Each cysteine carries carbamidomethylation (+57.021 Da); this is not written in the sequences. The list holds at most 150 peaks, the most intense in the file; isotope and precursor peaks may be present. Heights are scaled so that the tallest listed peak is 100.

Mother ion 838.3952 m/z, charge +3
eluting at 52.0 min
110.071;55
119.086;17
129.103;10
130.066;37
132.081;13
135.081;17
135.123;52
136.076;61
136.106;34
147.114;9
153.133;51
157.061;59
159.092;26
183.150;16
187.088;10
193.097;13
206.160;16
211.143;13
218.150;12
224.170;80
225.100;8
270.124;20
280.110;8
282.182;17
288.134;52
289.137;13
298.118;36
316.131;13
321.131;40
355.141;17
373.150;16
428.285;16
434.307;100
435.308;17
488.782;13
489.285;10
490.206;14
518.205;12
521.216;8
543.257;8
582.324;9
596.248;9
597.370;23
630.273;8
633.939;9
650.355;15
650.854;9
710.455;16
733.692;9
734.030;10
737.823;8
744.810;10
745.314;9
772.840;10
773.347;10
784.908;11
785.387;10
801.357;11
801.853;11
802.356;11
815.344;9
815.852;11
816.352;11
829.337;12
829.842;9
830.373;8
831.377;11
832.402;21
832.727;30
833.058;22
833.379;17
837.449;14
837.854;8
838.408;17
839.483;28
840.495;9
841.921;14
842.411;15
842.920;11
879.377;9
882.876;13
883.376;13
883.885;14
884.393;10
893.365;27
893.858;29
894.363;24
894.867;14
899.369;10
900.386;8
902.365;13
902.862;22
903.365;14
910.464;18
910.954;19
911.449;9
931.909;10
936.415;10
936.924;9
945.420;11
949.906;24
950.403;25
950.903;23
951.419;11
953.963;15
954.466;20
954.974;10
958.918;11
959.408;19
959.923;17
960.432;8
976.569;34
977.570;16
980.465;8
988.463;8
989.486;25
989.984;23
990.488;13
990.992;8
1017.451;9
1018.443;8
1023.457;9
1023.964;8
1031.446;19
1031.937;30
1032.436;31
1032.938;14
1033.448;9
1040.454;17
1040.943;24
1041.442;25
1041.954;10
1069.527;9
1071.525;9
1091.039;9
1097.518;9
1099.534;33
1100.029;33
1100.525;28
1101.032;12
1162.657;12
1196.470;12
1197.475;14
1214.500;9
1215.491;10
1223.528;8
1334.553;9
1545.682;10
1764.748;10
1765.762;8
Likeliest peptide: EWGYASHNGPDHWHELYPIAK(+6.02)
Certainty: very strong, 99%
Competing matches: n/a
Mods: a heavy SILAC label on K21 | Molecular formula: C111[13C]6H155N31O32 | Monoisotopic mass: 2512.1656 Da | Backbone bonds with an ion: 15 of 20 | Source protein: Carbonic anhydrase 3 (Ca3, P16015) | Organism: Mus musculus | Order not fixed by the main ion series: E1-W2, G9-D11, H14-E15, P18-I19
Peak assignments: 434.307 -> y4+, 224.170 -> y2+, 136.076 -> Imm-Y, 110.071 -> Imm-H, 288.134 -> a2+, 135.123 -> y1-H2O+, 153.133 -> y1+, 298.118 -> b2-H2O+, 976.569 -> y8+, 136.106 -> y1-NH3+, 1100.029 -> y19++ isotope, 1099.534 -> y19++, 1032.436 -> b17-NH3++ isotope, 1031.937 -> b17-NH3++, 1100.525 -> y19++ 2nd isotope, 893.365 -> b15-H2O++, 159.092 -> Imm-W, 989.486 -> y17++, 950.403 -> b16-H2O++ isotope, 949.906 -> b16-H2O++, 597.370 -> y5+, 950.903 -> b16-H2O++ 2nd isotope, 989.984 -> y17++ isotope, 902.862 -> b15++ isotope, 832.402 -> prec-H2O+++, 954.466 -> y16++ isotope, 1031.446 -> b17-H2O++, 910.464 -> y15++, 1040.454 -> b17++, 355.141 -> b3-H2O+, 435.308 -> y4+ isotope, 282.182 -> int(PIA), 183.150 -> int(PI-CO), 977.570 -> y8+ isotope, 373.150 -> b3+, 710.455 -> y6+, 206.160 -> y2-H2O+, 953.963 -> y16++, 650.355 -> y10++, 841.921 -> y14++, 1032.938 -> b17-NH3++ 2nd isotope, 1197.475 -> b11-NH3+, 903.365 -> b15++ 2nd isotope, 990.488 -> y17++ 2nd isotope, 211.143 -> int(PI), 902.365 -> b15++, 488.782 -> y8++, 316.131 -> b2+, 289.137 -> a2+ isotope, 829.337 -> b14-NH3++, 518.205 -> b4-H2O+, 1196.470 -> b11-H2O+, 1162.657 -> y9+, 1101.032 -> y19++ 3rd isotope, 958.918 -> b16++, 784.908 -> y13++, 954.974 -> y16++ 2nd isotope, 489.285 -> y8++ isotope, 1091.039 -> y19-NH3++, 829.842 -> b14-NH3++ isotope, 650.854 -> y10++ isotope, 1033.448 -> b17-NH3++ 3rd isotope, 1214.500 -> b11+, 543.257 -> int(HELY), 990.992 -> y17++ 3rd isotope, 225.100 -> int(SH), 980.465 -> y17-H2O++

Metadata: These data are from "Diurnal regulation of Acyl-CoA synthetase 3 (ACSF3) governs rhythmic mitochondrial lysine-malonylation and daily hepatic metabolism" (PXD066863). The sample material stems from Mus musculus. The study asks how the mitochondrial enzyme ACSF3 drives daily rhythms of protein lysine malonylation and hepatic metabolism. Livers from control shRNA and Acsf3 knockdown mice were collected around the clock, spiked with a common heavy SILAC liver reference, and malonylated peptides were enriched and quantified. Sample details: material: liver; genotype: Acsf3 knockdown (sh-Acsf3); time: 21 hour; extract: anti-malonyl-lysine antibody enrichment; spike-in: heavy SILAC liver reference mix. Proteins were subjected to digestion with trypsin. Spectra were recorded on Orbitrap Exploris 480 using HCD fragmentation.